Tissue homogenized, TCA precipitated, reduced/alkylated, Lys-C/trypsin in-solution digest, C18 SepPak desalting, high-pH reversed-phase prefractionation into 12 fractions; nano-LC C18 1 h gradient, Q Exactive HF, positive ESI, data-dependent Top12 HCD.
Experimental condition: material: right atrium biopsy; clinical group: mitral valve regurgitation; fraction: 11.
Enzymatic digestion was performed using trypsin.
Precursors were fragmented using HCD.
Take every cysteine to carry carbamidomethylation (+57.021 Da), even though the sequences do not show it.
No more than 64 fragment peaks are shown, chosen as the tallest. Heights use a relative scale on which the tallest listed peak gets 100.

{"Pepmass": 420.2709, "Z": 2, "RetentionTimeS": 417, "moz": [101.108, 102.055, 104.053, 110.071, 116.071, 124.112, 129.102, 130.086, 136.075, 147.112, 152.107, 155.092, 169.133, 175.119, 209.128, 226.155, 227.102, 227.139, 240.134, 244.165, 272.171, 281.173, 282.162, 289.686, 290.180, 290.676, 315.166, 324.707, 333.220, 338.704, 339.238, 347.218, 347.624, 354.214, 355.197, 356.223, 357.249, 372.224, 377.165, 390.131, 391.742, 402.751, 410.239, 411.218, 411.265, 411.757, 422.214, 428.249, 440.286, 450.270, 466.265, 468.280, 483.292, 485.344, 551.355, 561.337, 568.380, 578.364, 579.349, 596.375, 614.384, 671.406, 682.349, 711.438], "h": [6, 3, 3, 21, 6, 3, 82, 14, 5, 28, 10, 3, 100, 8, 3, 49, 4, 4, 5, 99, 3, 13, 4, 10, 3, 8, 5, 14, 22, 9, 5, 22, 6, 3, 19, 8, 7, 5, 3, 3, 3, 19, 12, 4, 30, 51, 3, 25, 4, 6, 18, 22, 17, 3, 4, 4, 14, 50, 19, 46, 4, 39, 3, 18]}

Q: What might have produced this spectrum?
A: {"EKPKLPK": "90%"}

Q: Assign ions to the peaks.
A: 101.108 is Imm-K; 102.055 is a1; 129.102 is y1-18; 130.086 is y1-17; 147.112 is y1; 226.155 is y2-18; 227.139 is y2-17; 240.134 is b2-18; 244.165 is y2; 289.686 is b5-18^2+; 290.180 is b5-17^2+; 338.704 is b6-17^2+; 339.238 is y3-18; 347.218 is b6^2+; 355.197 is b3; 357.249 is y3; 411.265 is parent-18^2+; 411.757 is parent-17^2+; 466.265 is b4-17; 483.292 is b4; 485.344 is y4; 568.380 is a5; 578.364 is b5-18; 579.349 is b5-17; 596.375 is b5

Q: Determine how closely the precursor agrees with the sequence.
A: m/z (calc) = 420.2711; error = -0.5 ppm.

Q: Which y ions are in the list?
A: y1, y2, y3 and y4.

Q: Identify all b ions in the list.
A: b3, b4, b5 and b6.